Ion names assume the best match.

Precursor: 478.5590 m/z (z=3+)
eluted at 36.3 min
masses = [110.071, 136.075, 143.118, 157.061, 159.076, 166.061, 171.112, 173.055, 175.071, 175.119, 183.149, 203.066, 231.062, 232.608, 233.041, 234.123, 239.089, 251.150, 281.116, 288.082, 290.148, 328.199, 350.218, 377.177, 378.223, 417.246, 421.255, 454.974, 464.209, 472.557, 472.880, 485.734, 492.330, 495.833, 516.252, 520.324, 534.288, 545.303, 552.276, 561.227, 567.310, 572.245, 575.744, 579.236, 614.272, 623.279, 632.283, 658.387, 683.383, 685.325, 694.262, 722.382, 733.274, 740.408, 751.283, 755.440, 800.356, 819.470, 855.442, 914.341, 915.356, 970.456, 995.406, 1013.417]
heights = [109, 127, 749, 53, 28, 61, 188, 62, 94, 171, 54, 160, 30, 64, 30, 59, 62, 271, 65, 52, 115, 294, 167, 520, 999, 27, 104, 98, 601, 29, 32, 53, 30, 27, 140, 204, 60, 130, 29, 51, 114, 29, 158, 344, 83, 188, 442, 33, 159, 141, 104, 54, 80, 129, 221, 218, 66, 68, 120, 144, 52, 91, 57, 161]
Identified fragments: y1 = 175.119, y2 = 290.148, y3 = 377.177, y4 = 464.209, y4++ = 232.608, y5 = 579.236, y6 = 694.262, y7 = 751.283, y8 = 914.341, y9 = 1013.417, y10++ = 575.744, y11++ = 632.283, b2 = 171.112, b4 = 421.255, b5 = 520.324, b6 = 683.383, b7 = 740.408, b8 = 855.442, b9 = 970.456, b9++ = 485.734, y5-H2O = 561.227, y5-H2O++ = 281.116, y7-H2O = 733.274, y9-H2O = 995.406, y11-H2O++ = 623.279, a2 = 143.118, a5 = 492.330, precursor-H2O+++ = 472.557, precursor-NH3+++ = 472.880, int SS-H2O = 157.061, int GD = 173.055, int SS = 175.071, int DS = 203.066, int DD = 231.062, int IH = 251.150, int GDD = 288.082, int IHV = 350.218, imm(H) = 110.071, imm(Y) = 136.075
Rank 1: GIIHVYGDDSSDR
Confidence: very high, 99%
Other candidates: -
Modifications: none; Chemical formula: C60H92N18O23; Mass error: -2.2 ppm; Organism: Homo sapiens; Neutral mass: 1432.655 Da; Order not shown by the fragments: G1-I2

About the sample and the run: Species of origin: Homo sapiens. Fragmented using HCD.